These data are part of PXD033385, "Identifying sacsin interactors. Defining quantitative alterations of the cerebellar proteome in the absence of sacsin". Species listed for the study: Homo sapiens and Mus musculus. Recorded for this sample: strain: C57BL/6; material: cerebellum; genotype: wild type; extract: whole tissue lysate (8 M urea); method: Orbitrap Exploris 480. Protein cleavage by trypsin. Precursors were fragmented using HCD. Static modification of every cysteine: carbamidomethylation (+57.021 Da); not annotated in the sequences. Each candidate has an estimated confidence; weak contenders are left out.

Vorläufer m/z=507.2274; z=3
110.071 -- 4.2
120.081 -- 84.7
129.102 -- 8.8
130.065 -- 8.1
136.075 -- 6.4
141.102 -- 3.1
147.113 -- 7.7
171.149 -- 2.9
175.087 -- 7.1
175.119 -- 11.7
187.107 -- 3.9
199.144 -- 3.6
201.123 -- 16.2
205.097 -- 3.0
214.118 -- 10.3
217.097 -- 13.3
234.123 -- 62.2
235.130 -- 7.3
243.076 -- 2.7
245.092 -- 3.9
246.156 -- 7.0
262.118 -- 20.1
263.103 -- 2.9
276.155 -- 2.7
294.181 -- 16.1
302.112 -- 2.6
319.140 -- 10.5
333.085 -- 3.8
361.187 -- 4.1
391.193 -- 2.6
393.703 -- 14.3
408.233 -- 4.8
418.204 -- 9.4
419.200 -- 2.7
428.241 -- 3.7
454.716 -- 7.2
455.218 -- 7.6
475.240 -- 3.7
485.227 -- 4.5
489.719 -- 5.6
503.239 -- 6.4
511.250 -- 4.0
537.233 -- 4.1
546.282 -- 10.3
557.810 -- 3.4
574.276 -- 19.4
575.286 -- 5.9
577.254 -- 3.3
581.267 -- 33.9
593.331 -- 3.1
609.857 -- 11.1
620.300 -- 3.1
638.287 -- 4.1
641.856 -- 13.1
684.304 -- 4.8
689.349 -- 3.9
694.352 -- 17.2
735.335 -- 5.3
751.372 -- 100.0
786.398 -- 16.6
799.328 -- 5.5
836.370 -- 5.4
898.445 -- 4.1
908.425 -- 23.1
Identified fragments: 120.081 = immonium F | 129.102 = y1-H2O | 147.113 = y1 | 485.227 = b5-H2O | 503.239 = b5 | 537.233 = y4 | 546.282 = a6 | 574.276 = b6 | 620.300 = y5-CH4SO | 684.304 = y5 | 735.335 = y6-CH4SO | 799.328 = y6 | 836.370 = b8
Proposed peptide: RMAGSAFDFENM[Oxidation]K (prob. 99%)
Mods: oxidation on M12
Error: +0.5 ppm
Backbone bonds with an ion: 6 of 12
Observed mass: 1518.660 Da
Probable second peptide in the scan: NFGLYNER [z=2] - 175.119 = y1 | 262.118 = b2 | 319.140 = b3 | 418.204 = y3 | 581.267 = y4 | 694.352 = y5 | 751.372 = y6 | 898.445 = y7